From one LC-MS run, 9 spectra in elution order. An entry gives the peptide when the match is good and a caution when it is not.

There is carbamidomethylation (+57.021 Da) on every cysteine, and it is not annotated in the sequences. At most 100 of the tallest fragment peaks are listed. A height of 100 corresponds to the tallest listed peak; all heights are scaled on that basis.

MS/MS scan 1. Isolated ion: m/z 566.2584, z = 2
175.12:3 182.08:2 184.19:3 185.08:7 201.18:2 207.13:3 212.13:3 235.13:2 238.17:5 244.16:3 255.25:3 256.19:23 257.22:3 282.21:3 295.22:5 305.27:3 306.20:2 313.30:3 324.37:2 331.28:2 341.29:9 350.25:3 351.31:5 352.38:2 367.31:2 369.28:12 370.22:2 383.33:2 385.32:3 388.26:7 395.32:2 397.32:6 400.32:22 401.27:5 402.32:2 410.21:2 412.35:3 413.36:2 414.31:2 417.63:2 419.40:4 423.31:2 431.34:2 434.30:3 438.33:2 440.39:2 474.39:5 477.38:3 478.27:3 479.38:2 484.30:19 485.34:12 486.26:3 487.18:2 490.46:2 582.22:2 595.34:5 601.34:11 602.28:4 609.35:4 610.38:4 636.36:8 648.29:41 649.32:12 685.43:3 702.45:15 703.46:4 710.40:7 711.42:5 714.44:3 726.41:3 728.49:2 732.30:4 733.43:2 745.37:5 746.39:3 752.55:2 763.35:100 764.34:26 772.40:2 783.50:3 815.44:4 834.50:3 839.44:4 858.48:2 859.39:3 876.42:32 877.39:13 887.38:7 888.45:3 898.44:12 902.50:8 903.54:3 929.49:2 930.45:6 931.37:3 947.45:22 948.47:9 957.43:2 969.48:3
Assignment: SPALDSCPQ(deam)R (prob. 85%)
Matched intensity: 55%
Cleavages seen: 6 of 9
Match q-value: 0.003
Neutral mass: 1130.502 Da
Order not fixed by the main ion series: S1-P2, S6-C7, P8-Q9
Annotated peaks:
763.35 → y6
648.29 → y5
876.42 → y7
764.34 → y6 M+1
256.19 → b3
947.45 → y8
484.30 → b5
877.39 → y7 M+1
649.32 → y5 M+1
369.28 → b4
341.29 → a4
948.47 → y8 M+1
185.08 → b2
930.45 → y8-NH3
238.17 → b3-H2O
351.31 → b4-H2O
745.37 → y6-H2O
401.27 → y3
859.39 → y7-NH3
931.37 → y8-NH3 M+1
175.12 → y1
370.22 → b4 M+1
957.43 → b9

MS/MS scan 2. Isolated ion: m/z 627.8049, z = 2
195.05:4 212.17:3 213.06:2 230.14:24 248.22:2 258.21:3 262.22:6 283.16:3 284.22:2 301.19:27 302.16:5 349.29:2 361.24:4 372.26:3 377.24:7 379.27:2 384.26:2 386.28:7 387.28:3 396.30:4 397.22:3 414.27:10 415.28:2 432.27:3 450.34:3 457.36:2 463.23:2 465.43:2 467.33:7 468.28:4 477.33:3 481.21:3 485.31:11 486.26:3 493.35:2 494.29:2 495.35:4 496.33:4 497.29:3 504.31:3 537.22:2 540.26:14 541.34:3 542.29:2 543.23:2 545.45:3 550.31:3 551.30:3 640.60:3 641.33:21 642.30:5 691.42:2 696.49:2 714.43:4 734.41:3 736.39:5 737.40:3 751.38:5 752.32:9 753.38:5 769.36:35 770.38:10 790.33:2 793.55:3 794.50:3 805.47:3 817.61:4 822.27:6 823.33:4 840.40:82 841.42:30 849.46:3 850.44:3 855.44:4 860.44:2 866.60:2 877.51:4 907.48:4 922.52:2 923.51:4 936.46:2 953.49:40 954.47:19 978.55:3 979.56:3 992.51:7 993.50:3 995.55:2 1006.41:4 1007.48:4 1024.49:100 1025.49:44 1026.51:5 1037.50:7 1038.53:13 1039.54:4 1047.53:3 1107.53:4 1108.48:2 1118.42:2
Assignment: TQALAQTYDDK selected as M+1 (prob. 99%)
Matched intensity: 74%
Cleavages seen: 9 of 10
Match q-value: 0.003
Neutral mass: 1253.595 Da (M+1 peak)
Order not fixed by the main ion series: T1-Q2
Annotated peaks:
1024.49 → y9
840.40 → y7
1025.49 → y9 M+1
953.49 → y8
769.36 → y6
841.42 → y7 M+1
301.19 → b3
230.14 → b2
641.33 → y5
954.47 → y8 M+1
540.26 → y4
485.31 → b5
414.27 → b4
770.38 → y6 M+1
752.32 → y6-NH3
377.24 → y3
992.51 → b9
386.28 → a4
467.33 → b5-H2O
262.22 → y2
642.30 → y5 M+1
751.38 → y6-H2O
753.38 → y6-NH3 M+1
396.30 → b4-H2O
714.43 → b7
1107.53 → b10
877.51 → b8
993.50 → b9 M+1
541.34 → y4 M+1
283.16 → b3-H2O
212.17 → b2-H2O
486.26 → b5 M+1
415.28 → b4 M+1
860.44 → b8-NH3
696.49 → b7-H2O
936.46 → y8-NH3
1108.48 → b10 M+1

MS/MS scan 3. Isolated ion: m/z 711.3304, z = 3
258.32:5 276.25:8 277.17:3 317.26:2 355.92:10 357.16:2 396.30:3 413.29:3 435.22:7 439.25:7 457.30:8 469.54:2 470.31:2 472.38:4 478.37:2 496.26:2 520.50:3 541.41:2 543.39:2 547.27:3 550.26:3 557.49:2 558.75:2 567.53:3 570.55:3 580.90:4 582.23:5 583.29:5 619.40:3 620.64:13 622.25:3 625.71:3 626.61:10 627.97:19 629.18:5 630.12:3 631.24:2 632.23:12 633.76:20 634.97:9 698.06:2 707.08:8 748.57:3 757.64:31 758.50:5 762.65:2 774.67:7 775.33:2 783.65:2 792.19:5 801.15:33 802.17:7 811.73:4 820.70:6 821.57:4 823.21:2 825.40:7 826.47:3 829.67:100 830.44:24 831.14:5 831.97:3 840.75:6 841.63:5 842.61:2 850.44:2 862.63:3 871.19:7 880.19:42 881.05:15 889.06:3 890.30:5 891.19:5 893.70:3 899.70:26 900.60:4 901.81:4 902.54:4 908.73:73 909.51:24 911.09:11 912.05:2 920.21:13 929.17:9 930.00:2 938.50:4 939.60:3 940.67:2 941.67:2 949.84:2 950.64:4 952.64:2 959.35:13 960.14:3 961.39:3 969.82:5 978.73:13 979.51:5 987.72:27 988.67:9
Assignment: GTGTGTGSTGTGGTTIDYRDEK (prob. 99%)
Matched intensity: 46%
Cleavages seen: 13 of 21
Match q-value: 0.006
Neutral mass: 2130.969 Da
Order not fixed by the main ion series: G1-T2, G10-T11, G12-T15, Y18-D20, E21-K22
Annotated peaks:
829.67 → y16++
908.73 → y18++
880.19 → y17++
801.15 → y15++
757.64 → y14++
987.72 → y20++
627.97 → y11++
959.35 → y19++
355.92 → y5++
929.17 → b20++
707.08 → y13++
276.25 → y2
825.40 → y6
938.50 → y7
826.47 → y6 M+1
939.60 → y7 M+1
317.26 → b4

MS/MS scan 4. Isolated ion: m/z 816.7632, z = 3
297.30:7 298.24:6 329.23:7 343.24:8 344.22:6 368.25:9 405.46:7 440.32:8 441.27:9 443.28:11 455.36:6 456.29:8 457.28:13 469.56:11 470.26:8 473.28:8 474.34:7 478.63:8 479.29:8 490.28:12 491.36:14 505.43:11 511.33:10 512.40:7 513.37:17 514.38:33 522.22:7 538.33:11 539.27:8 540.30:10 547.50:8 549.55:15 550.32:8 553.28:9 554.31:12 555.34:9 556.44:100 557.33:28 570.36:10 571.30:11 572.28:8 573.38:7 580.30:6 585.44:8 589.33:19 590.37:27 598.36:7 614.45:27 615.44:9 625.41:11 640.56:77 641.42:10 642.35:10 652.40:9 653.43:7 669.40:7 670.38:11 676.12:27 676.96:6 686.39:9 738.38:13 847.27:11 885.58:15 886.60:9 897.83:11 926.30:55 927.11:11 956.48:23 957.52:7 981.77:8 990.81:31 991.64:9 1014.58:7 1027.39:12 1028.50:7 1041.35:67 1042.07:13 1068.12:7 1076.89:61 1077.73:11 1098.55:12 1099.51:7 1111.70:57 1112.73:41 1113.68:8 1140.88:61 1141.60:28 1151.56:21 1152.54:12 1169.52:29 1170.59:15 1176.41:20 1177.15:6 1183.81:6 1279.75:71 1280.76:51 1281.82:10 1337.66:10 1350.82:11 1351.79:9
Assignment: PAGAATEGTAEAAAPAPEATVTPIRK (prob. 99%)
Matched intensity: 65%
Cleavages seen: 17 of 25
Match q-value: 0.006
Neutral mass: 2447.268 Da
Order not fixed by the main ion series: G3-A4, A10-E11, P15-A16, A19-V21, P23-K26
Annotated peaks:
556.44 → y10++
640.56 → y12++
1279.75 → y12
1041.35 → y21++
1140.88 → y24++
1076.89 → y22++
1111.70 → y10
926.30 → y19++
1280.76 → y12 M+1
1112.73 → y10 M+1
514.38 → b12++
990.81 → y20++
1169.52 → b14
676.12 → y13++
614.45 → y5
956.48 → b11
1151.56 → b25++ or b14-H2O
1176.41 → y25++
513.37 → y4
1170.59 → b14 M+1
885.58 → y8
738.38 → b9-H2O
1098.55 → b13
847.27 → y17++
443.28 → y8++
897.83 → y18++
1350.82 → y13
570.36 → a7
1337.66 → b16
368.25 → b5
441.27 → a6
615.44 → y5 M+1
1351.79 → y13 M+1
886.60 → y8 M+1
585.44 → b14++
957.52 → b11 M+1
669.40 → b16++
297.30 → b4
1099.51 → b13 M+1
1014.58 → y9
598.36 → b7
580.30 → b7-H2O

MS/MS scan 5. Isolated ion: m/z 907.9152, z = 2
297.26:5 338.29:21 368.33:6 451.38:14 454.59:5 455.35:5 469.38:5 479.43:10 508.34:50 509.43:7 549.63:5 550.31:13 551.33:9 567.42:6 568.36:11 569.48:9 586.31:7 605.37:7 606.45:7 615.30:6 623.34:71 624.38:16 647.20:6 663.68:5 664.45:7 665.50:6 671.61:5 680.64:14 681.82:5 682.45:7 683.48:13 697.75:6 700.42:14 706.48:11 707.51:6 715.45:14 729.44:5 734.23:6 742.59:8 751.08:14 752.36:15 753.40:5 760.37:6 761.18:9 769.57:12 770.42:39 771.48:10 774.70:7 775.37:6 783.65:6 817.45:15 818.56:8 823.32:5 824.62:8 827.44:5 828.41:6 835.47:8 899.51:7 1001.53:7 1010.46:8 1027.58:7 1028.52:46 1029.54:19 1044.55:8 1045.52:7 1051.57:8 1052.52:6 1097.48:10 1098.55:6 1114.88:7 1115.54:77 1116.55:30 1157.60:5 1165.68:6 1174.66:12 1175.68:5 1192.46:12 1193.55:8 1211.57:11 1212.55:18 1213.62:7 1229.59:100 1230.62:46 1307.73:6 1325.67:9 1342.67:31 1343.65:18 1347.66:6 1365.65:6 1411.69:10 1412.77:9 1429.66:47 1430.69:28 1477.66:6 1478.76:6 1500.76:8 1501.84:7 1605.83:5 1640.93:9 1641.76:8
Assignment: VNTASLNSEEM(ox)N(deam)GLYR (prob. 98%)
Matched intensity: 75%
Cleavages seen: 12 of 15
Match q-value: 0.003
Neutral mass: 1813.816 Da
Order not fixed by the main ion series: V1-T3
Annotated peaks:
1229.59 → y10
1115.54 → y9
623.34 → y5
508.34 → y4
1429.66 → y12
1230.62 → y10 M+1
1028.52 → y8
770.42 → y6
1342.67 → y11
1116.55 → y9 M+1
1430.69 → y12 M+1
338.29 → y2
1029.54 → y8 M+1
1212.55 → y10-NH3
1343.65 → y11 M+1
624.38 → y5 M+1
752.36 → y6-H2O
700.42 → b7
715.45 → y12++
451.38 → y3
751.08 → y13++
683.48 → b7-NH3
1174.66 → b11-H2O
1192.46 → b11
706.48 → y12-H2O++
1211.57 → y10-H2O
568.36 → b6-H2O
1097.48 → y9-H2O
1411.69 → y12-H2O
771.48 → y6 M+1
1325.67 → y11-NH3
1640.93 → b15
1412.77 → y12-H2O M+1
1500.76 → y13
1641.76 → b15 M+1
1193.55 → b11 M+1
1010.46 → y8-H2O
586.31 → b6
682.45 → b7-H2O
1213.62 → y10-NH3 M+1
1045.52 → b10
1501.84 → y13 M+1
509.43 → y4 M+1
1027.58 → b10-H2O
605.37 → y5-H2O
1347.66 → b13-NH3
1477.66 → b14
1478.76 → b14 M+1
368.33 → b4-H2O
1307.73 → b12
615.30 → y10++
297.26 → b3-H2O

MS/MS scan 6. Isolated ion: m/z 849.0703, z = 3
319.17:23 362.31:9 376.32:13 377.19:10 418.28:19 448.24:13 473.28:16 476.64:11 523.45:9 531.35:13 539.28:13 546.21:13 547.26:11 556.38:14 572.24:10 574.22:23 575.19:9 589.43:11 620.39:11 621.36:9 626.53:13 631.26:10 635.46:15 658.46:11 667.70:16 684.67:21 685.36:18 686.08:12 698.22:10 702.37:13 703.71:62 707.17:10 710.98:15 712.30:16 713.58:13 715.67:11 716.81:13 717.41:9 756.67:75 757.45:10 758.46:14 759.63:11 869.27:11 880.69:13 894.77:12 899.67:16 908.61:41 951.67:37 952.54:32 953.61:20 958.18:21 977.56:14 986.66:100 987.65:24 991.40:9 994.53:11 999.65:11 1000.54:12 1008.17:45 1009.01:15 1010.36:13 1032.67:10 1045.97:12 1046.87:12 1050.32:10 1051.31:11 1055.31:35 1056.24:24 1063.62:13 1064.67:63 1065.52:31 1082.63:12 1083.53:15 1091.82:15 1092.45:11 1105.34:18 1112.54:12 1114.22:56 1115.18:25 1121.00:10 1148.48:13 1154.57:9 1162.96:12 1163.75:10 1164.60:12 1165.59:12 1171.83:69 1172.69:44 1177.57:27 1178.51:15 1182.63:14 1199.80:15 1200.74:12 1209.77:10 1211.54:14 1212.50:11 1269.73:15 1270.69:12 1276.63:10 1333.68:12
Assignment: YDSAHGVFNADVSTEGHNLIVN(deam)GK (prob. 95%)
Matched intensity: 50%
Cleavages seen: 16 of 23
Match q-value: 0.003
Neutral mass: 2544.189 Da
Order not fixed by the main ion series: Y1-D2, S3-A4, F8-N9, A10-D11, T14-E15, G16-H17, G23-K24
Annotated peaks:
986.66 → y19++
756.67 → y22+++
1171.83 → b22++
1064.67 → b20++
703.71 → y20+++
1114.22 → b21++
1008.17 → b19++
908.61 → y17++
951.67 → b18++
1055.31 → y20++
952.54 → y9
1177.57 → b11
574.22 → b5
319.17 → y3
958.18 → y18++
953.61 → y9 M+1
418.28 → y4
712.30 → b7-H2O
1178.51 → b11 M+1
1269.73 → y12
635.46 → y12++
758.46 → y7
1182.63 → y11
702.37 → a7
531.35 → y5
1164.60 → y11-H2O
1270.69 → y12 M+1
589.43 → b11++
631.26 → b6
1276.63 → b12
991.40 → b9
575.19 → b5 M+1

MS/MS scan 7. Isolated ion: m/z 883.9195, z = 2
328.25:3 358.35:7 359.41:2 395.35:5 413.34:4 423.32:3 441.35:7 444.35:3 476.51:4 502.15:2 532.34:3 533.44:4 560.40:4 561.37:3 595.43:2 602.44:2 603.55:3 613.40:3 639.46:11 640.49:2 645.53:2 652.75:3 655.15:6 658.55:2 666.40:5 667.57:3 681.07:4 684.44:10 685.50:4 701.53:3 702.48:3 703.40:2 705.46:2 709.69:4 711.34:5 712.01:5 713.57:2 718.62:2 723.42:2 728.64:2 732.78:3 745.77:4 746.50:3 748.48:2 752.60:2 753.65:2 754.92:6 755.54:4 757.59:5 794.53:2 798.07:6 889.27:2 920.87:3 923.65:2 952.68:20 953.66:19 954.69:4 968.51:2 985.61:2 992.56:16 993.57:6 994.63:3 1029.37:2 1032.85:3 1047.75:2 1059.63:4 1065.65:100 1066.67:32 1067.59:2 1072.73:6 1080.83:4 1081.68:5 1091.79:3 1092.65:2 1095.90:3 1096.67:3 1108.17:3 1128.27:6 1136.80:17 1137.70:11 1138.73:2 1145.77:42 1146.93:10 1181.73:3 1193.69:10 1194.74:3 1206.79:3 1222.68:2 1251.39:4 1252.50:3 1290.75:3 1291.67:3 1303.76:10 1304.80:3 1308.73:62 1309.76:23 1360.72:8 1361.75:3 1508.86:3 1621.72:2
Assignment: EESIN(deam)GAPVTEYDLTK (prob. 98%)
Matched intensity: 45%
Cleavages seen: 7 of 15
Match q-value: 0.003
Neutral mass: 1765.824 Da
Order not fixed by the main ion series: S3-I4, V9-E11, Y12-K16
Annotated peaks:
1065.65 → y9
1308.73 → y12
1066.67 → y9 M+1
1309.76 → y12 M+1
1136.80 → y10
639.46 → y5
1137.70 → y10 M+1
1193.69 → y11
684.44 → b7-H2O
441.35 → b4-H2O
1194.74 → y11 M+1
1508.86 → y14
613.40 → b6-H2O
328.25 → b3-H2O
1290.75 → y12-H2O
968.51 → y8
640.49 → y5 M+1

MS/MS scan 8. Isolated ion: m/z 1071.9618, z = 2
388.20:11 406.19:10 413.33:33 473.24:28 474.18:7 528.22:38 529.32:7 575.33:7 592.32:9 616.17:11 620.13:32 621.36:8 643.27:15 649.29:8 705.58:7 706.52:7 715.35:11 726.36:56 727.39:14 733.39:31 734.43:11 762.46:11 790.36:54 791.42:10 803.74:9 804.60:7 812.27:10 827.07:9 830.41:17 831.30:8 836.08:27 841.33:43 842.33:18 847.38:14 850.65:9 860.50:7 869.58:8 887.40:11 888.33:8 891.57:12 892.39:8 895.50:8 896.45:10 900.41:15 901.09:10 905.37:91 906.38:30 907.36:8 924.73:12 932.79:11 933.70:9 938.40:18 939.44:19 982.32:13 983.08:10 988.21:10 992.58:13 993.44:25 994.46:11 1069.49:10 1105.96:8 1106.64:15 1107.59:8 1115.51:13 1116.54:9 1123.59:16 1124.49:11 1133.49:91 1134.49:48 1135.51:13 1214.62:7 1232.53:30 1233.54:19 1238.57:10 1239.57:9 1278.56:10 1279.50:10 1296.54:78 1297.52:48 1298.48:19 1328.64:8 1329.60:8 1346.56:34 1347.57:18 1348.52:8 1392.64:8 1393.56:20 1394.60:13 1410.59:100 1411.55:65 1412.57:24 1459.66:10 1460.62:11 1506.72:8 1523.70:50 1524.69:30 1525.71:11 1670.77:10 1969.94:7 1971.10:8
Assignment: DVEEFLNYLDDM(ox)DDTHR (prob. 90%)
Matched intensity: 62%
Cleavages seen: 12 of 16
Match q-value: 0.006
Neutral mass: 2141.909 Da
Order not fixed by the main ion series: D1-E3, T15-R17
Annotated peaks:
1410.59 → y11
1133.49 → y9
905.37 → y7
1296.54 → y10
1411.55 → y11 M+1
790.36 → y6
1523.70 → y12
1297.52 → y10 M+1
1134.49 → y9 M+1
528.22 → y4
413.33 → y3
620.13 → b5
733.39 → b6
1524.69 → y12 M+1
906.38 → y7 M+1
473.24 → b4
836.08 → y13++
993.44 → b8-NH3
1393.56 → y11-NH3
830.41 → b7-NH3
1123.59 → b9
900.41 → y14++
643.27 → y5
847.38 → b7
1394.60 → y11-NH3 M+1
1115.51 → y9-H2O
994.46 → b8-NH3 M+1
1124.49 → b9 M+1
762.46 → y12++
887.40 → y7-H2O
715.35 → b6-H2O
734.43 → b6 M+1
791.42 → y6 M+1
1278.56 → y10-H2O
1670.77 → y13
1238.57 → b10
592.32 → a5
1116.54 → y9-H2O M+1
1239.57 → b10 M+1
831.30 → b7-NH3 M+1
1506.72 → y12-NH3
1392.64 → y11-H2O
529.32 → y4 M+1
474.18 → b4 M+1

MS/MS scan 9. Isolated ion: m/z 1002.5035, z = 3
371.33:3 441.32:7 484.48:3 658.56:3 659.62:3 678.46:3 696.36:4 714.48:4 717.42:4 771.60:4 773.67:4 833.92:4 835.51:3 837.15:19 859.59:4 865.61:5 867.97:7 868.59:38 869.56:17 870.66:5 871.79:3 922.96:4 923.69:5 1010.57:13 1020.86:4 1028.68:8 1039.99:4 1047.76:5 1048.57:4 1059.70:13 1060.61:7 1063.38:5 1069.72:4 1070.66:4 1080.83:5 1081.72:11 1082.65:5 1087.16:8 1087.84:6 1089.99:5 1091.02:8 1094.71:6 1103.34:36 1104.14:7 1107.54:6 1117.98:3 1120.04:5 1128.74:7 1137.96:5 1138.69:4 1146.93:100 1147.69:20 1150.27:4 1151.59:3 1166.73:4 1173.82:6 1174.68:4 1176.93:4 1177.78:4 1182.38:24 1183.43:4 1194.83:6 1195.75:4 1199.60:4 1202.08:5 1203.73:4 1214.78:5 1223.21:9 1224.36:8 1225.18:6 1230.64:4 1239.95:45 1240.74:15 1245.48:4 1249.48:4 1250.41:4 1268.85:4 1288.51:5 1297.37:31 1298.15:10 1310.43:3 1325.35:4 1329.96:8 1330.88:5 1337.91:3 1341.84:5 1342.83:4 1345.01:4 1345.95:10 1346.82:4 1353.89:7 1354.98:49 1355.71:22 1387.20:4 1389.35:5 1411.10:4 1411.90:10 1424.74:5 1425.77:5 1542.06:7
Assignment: LAIDDNASSVSQ(deam)MMAEFLNVPHTTVVSK (prob. 45%) / LAIDDNASSVSQMMAEFLN(deam)VPHTTVVSK (prob. 40%) / LAIDDN(deam)ASSVSQMMAEFLNVPHTTVVSK (prob. 5%)
Neutral mass: 3004.489 Da
Annotated peaks (top candidate):
1146.93 → y21++
1354.98 → y25++
1239.95 → y23++
868.59 → y8
1103.34 → y20++
1297.37 → y24++
1182.38 → y22++
837.15 → y15++
869.56 → y8 M+1
1010.57 → y18++
1081.72 → y10
1345.95 → y25-H2O++ or y25-NH3++
1194.83 → y11
1341.84 → y12
1082.65 → y10 M+1
1195.75 → y11 M+1
1342.83 → y12 M+1

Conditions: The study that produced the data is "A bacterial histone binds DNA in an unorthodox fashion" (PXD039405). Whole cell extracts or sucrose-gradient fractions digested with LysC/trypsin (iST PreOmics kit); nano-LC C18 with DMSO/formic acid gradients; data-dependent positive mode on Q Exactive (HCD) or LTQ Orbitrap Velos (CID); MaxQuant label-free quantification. Conditions of this sample: organism: Bdellovibrio bacteriovorus; material: cells; extract: sucrose gradient top fraction (soluble cytosolic proteins); method: LTQ Orbitrap Velos, CID, 120 min stepped gradient. Digestion enzyme: trypsin. The fragments were produced by CID. Fragment masses are of low resolution, good to about 0.5 m/z.